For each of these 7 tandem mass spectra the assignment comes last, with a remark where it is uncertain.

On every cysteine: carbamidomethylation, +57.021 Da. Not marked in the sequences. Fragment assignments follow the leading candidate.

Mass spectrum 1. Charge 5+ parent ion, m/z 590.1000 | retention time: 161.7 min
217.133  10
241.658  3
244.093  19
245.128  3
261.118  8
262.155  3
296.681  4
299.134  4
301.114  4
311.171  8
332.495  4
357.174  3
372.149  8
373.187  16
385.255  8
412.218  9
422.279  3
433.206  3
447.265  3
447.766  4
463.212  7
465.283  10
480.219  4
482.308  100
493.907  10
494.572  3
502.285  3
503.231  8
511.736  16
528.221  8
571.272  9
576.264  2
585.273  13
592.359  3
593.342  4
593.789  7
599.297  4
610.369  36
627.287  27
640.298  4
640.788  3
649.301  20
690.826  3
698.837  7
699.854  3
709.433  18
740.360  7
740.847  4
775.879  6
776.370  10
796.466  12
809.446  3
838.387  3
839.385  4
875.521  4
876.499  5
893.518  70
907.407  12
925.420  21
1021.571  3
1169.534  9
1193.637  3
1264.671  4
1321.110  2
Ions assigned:
- int. PF-CO, 217.133
- y_4^2+, 241.658
- int. DQ, 244.093
- int. PF, 245.128
- int. PNS, 299.134
- int. GDQ, 301.114
- int. VPN, 311.171
- int. LAGD, 357.174
- int. AGDQ, 372.149
- int. PFQ, 373.187
- y_3, 385.255
- int. QPSV, 412.218
- y_8^2+, 447.265
- y_8^2+ isotope, 447.766
- b_9^2+, 463.212
- y_4-NH3, 465.283
- y_4, 482.308
- y_9-H2O^2+, 502.285
- b_10-NH3^2+, 503.231
- b_10^2+, 511.736
- b_5, 528.221
- b_11-H2O^2+, 576.264
- b_11^2+, 585.273
- y_5-NH3, 593.342
- a_6, 599.297
- y_5, 610.369
- b_6, 627.287
- b_12-H2O^2+, 640.298
- b_12-NH3^2+, 640.788
- b_12^2+, 649.301
- b_13^2+, 698.837
- y_6, 709.433
- b_14-H2O^2+, 740.360
- b_14-NH3^2+, 740.847
- b_15-H2O^2+, 775.879
- b_15-NH3^2+, 776.370
- y_7, 796.466
- b_8, 838.387
- b_8 isotope, 839.385
- y_8-H2O, 875.521
- y_8-NH3, 876.499
- y_8, 893.518
- b_9-H2O, 907.407
- b_9, 925.420
- y_9, 1021.571
- b_11, 1169.534
- y_11, 1193.637
- y_12, 1264.671
Candidate peptides:
1. FGGEHVPNSPFQVTALAGDQPSVQPPLR picked at isotope +1 (70%)
2. FGGEHVPNSPFQVTALAGDQ(deam)PSVQPPLR (10%)
3. FGGEHVPNSPFQ(deam)VTALAGDQPSVQPPLR (10%)

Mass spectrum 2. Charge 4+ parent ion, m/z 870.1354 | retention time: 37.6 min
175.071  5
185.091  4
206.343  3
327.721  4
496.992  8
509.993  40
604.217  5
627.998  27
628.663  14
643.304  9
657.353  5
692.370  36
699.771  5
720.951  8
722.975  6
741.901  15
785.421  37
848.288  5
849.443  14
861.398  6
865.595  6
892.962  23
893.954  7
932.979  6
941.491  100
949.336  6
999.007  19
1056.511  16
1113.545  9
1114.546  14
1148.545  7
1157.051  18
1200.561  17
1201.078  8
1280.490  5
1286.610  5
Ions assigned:
- a_2, 175.071
- int. PS, 185.091
- y_5^2+, 327.721
- b_6, 604.217
- y_17^3+, 627.998
- y_12^2+, 692.370
- y_13^2+, 741.901
- y_14^2+, 785.421
- b_8, 848.288
- y_15^2+, 849.443
- y_16^2+, 892.962
- y_17-NH3^2+, 932.979
- y_17^2+, 941.491
- b_9, 949.336
- y_18^2+, 999.007
- y_19^2+, 1056.511
- y_20^2+, 1113.545
- y_21-NH3^2+, 1148.545
- y_21^2+, 1157.051
- y_22^2+, 1200.561
Candidate peptides:
1. DSSGQEDETQSSNDDPSQSVASQDAQEIIRPR picked at isotope +1 (80%)
2. DSSGQEDETQ(deam)SSNDDPSQSVASQDAQEIIRPR (10%)

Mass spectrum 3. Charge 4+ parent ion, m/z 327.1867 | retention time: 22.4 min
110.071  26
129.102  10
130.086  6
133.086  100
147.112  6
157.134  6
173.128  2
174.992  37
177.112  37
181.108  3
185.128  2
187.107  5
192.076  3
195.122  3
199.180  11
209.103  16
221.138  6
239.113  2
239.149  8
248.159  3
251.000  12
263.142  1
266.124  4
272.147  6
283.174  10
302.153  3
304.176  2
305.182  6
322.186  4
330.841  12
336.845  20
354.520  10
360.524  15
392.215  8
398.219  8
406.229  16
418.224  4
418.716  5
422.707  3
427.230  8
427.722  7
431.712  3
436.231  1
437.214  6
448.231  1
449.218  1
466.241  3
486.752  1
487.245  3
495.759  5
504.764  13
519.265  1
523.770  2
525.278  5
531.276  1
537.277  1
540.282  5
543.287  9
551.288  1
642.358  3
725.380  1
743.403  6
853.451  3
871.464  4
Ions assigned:
- H immonium, 110.071
- y_1-H2O, 129.102
- y_1-NH3, 130.086
- y_1, 147.112
- a_2, 199.180
- y_2, 248.159
- y_5-H2O^2+, 263.142
- y_5^2+, 272.147
- y_3, 305.182
- int. LAH, 322.186
- y_9^3+, 336.845
- y_10^3+, 360.524
- y_11^3+, 398.219
- y_4, 406.229
- y_8-H2O^2+, 427.230
- y_8-NH3^2+, 427.722
- y_8^2+, 436.231
- int. HQTV, 466.241
- y_9-H2O^2+, 495.759
- y_9^2+, 504.764
- y_5-H2O, 525.278
- y_10-H2O^2+, 531.276
- y_10^2+, 540.282
- y_5, 543.287
- y_6, 642.358
- y_7, 743.403
- y_8-H2O, 853.451
- y_8, 871.464
Candidate peptides:
1. LLAHQTVHTGTK (99%)

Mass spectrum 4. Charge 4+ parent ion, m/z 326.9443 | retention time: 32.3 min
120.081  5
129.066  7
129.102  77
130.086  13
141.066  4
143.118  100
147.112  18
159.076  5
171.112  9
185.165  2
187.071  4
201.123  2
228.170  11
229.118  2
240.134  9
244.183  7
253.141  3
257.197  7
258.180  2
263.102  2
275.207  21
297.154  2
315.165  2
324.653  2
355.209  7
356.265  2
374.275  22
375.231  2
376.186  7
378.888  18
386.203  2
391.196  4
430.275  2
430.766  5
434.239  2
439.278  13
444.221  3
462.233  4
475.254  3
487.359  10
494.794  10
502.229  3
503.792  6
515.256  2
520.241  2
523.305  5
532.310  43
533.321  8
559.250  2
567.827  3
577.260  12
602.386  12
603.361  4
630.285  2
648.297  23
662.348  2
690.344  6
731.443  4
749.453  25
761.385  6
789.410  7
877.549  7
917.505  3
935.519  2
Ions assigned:
- F immonium, 120.081
- int. AG, 129.066
- y_1-H2O, 129.102
- y_1-NH3, 130.086
- a_2, 143.118
- y_1, 147.112
- int. GE-CO, 159.076
- b_2, 171.112
- int. GE, 187.071
- int. DI-CO, 201.123
- int. VK, 228.170
- int. DI, 229.118
- y_4^2+, 244.183
- y_2-H2O, 257.197
- y_2-NH3, 258.180
- int. FD, 263.102
- y_2, 275.207
- int. GEK-H2O, 297.154
- int. GEK, 315.165
- y_9^3+, 355.209
- y_3-H2O, 356.265
- y_3, 374.275
- y_6^2+, 375.231
- int. FDI, 376.186
- y_10^3+, 378.888
- int. AGEK, 386.203
- int. KFD, 391.196
- y_7-H2O^2+, 430.275
- y_7-NH3^2+, 430.766
- y_7^2+, 439.278
- int. GEKF, 462.233
- int. FDIV, 475.254
- y_4, 487.359
- y_8-H2O^2+, 494.794
- int. EKFD, 520.241
- y_9-H2O^2+, 523.305
- y_9^2+, 532.310
- y_10^2+, 567.827
- y_5, 602.386
- y_6-H2O, 731.443
- y_6, 749.453
- y_7, 877.549
Candidate peptides:
1. GIAGEKFDIVKK (99%)

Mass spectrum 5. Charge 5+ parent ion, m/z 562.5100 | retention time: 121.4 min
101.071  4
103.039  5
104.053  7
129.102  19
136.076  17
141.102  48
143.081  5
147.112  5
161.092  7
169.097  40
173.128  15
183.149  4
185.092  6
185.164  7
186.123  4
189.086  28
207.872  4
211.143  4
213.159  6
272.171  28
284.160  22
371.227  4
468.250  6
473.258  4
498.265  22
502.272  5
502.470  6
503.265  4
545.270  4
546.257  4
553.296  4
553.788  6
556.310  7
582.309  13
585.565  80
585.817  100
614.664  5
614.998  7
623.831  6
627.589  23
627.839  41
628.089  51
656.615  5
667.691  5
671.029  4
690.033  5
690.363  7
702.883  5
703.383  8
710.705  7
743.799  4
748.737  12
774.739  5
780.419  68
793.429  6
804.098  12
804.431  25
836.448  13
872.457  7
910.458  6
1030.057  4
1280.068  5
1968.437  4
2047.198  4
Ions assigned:
- Q immonium, 101.071
- a_2, 161.092
- b_2, 189.086
- y_2, 272.171
- b_3-H2O, 284.160
- int. LEK, 371.227
- y_4, 498.265
- y_22^5+, 502.272
- y_22^5+ isotope, 502.470
- b_13^2+, 702.883
- b_13^2+ isotope, 703.383
- y_20^3+, 780.419
- y_21^3+, 804.098
- y_21^3+ isotope, 804.431
- y_22^3+, 836.448
- y_15^2+, 872.457
Candidate peptides:
1. TSIPAPLEKQPNQPLRPADKEPEPR (90%)

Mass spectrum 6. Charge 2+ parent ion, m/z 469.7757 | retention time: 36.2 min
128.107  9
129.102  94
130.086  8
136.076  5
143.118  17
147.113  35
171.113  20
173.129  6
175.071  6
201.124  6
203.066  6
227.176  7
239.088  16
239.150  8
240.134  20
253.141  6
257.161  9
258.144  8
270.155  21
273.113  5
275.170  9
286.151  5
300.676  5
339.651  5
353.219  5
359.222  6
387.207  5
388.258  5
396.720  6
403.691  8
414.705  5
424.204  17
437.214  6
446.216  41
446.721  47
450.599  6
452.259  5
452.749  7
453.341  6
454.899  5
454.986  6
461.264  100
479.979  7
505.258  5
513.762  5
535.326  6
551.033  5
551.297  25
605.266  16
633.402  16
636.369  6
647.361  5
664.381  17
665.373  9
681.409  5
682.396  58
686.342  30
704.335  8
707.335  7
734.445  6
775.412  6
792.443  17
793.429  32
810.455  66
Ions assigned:
- y_1-H2O, 129.102
- y_1-NH3, 130.086
- y_1, 147.113
- b_2-H2O, 239.150
- b_2-NH3, 240.134
- b_2, 257.161
- y_2-NH3, 258.144
- y_2, 275.170
- b_3-NH3, 387.207
- y_3, 388.258
- b_6^2+, 396.720
- p-NH3^2+, 461.264
- y_4, 535.326
- b_4, 551.297
- b_5-NH3, 647.361
- b_5, 664.381
- y_5-NH3, 665.373
- y_5, 682.396
- b_6-NH3, 775.412
- b_6, 792.443
- y_6-NH3, 793.429
- y_6, 810.455
Candidate peptides:
1. KQFFLQK (99%)

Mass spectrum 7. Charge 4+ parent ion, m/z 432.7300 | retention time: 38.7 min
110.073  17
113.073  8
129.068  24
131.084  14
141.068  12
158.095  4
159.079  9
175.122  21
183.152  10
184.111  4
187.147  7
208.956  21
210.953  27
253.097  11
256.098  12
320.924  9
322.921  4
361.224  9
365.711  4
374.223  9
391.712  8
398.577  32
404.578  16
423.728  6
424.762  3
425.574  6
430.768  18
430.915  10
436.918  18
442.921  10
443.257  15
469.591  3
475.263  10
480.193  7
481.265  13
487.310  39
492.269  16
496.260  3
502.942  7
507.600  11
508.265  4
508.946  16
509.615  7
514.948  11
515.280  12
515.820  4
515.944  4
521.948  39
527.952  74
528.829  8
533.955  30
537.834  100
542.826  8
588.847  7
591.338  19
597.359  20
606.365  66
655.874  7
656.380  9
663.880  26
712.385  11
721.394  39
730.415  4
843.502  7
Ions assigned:
- H immonium, 110.073
- b_2, 129.068
- int. GT-CO, 131.084
- int. GT-H2O, 141.068
- a_3, 158.095
- int. GT, 159.079
- y_1, 175.122
- int. DH, 253.097
- y_3, 361.224
- y_6-NH3^2+, 365.711
- y_6^2+, 374.223
- y_10^3+, 404.578
- y_7^2+, 430.768
- y_11^3+, 442.921
- y_11^3+ isotope, 443.257
- y_12^3+, 481.265
- y_8^2+, 487.310
- y_4, 492.269
- y_13^3+, 514.948
- y_13^3+ isotope, 515.280
- y_9-H2O^2+, 528.829
- y_14^3+, 533.955
- y_9^2+, 537.834
- y_5, 591.338
- y_10-H2O^2+, 597.359
- y_10^2+, 606.365
- y_11^2+, 663.880
- y_12-H2O^2+, 712.385
- y_12^2+, 721.394
- y_6-NH3, 730.415
- y_7-NH3, 843.502
Candidate peptides:
1. GAGTDDHTLIRVMVSR (99%)

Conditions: Taxonomy: Homo sapiens. Cleavage enzyme: trypsin. The fragmentation method was HCD.